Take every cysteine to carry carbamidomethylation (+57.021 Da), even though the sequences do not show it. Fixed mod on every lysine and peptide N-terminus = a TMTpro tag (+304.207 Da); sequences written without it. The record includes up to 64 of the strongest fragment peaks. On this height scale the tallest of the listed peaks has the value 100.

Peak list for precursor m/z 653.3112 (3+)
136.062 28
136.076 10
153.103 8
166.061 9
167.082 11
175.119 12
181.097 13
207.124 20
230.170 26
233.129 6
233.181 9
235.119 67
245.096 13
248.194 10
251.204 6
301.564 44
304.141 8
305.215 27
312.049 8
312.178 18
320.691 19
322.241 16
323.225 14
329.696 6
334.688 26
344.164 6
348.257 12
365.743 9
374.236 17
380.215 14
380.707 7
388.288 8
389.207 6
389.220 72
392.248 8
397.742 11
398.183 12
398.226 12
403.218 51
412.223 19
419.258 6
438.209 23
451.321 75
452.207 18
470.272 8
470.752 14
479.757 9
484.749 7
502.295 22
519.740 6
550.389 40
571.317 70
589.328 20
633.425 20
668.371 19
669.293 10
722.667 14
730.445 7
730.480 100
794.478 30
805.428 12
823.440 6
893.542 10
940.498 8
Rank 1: SQS(+79.97)PHY(+79.97)PM(+15.99)VK (prob. 80%) or S(+79.97)QSPHY(+79.97)PM(+15.99)VK (prob. 20%)
The site of the modification is ambiguous.
Species: Mus musculus
Peak annotations, taking the likeliest candidate: y1 (451.321), y2 (550.389), y4 (794.478), y4 2+ (397.742), b1 (392.248), y3-CH4SO (633.425), y4-CH4SO (730.480), y4-CH4SO 2+ (365.743), b2-H2O (502.295), b3-H3PO4 (589.328), b3-H2O (669.293), b5-H3PO4 (823.440), b5-H3PO4 2+ (412.223), b5-H2O 2+ (452.207), internal PM(+15.99)V (344.164), immonium Y (136.076), cleaved tag (305.215)

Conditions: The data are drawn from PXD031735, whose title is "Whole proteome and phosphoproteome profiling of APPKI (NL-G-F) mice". Material from Mus musculus was analysed. Sample conditions: material: brain. The proteins had been digested by trypsin. Acquisition details: instrument Q Exactive HF, fragmentation HCD.